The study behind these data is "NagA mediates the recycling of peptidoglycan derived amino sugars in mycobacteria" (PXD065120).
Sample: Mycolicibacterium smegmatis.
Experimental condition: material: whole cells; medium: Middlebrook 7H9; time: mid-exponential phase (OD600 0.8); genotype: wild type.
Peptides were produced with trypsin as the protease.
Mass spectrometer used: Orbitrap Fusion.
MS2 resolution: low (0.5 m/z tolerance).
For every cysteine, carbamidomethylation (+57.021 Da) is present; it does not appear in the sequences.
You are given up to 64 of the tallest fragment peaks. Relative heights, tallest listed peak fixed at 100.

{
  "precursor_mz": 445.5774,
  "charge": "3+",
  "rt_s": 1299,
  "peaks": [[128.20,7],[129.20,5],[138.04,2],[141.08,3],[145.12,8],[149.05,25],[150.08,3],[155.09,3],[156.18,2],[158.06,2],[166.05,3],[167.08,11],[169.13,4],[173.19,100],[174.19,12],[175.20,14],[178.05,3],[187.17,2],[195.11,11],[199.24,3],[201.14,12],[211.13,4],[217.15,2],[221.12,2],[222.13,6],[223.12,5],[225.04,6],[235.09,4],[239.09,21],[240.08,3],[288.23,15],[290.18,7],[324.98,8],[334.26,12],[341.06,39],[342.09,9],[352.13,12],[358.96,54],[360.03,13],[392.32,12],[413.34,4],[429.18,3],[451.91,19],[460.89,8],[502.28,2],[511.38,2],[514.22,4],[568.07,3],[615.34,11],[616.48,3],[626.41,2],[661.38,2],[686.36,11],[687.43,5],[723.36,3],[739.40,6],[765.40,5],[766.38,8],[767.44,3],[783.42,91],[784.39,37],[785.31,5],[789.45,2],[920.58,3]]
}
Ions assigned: 175.20 [y(1)], 413.34 [y(3)], 514.22 [y(4)], 615.34 [y(5)], 686.36 [y(6)], 783.42 [y(7)], 392.32 [y(7)++], 920.58 [y(8)], 460.89 [y(8)++], 568.07 [y(10)++], 201.14 [b(2)], 324.98 [b(6)++], 158.06 [y(1)-NH3], 765.40 [y(7)-H2O], 766.38 [y(7)-NH3], 451.91 [y(8)-H2O++], 173.19 [a(2)], 616.48 [y(5) M+1], 687.43 [y(6) M+1], 767.44 [y(7)-NH3 M+1], 784.39 [y(7) M+1]
Best candidate: SLITHPATTTHR
Match probability: 99%
Modifications: none
Molecular formula: C57H95N19O18
Mass error: +0.1 ppm
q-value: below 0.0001
Neutral mass: 1333.710 Da
Residues the ladder does not order: S1-L2, I3-T4, T10-H11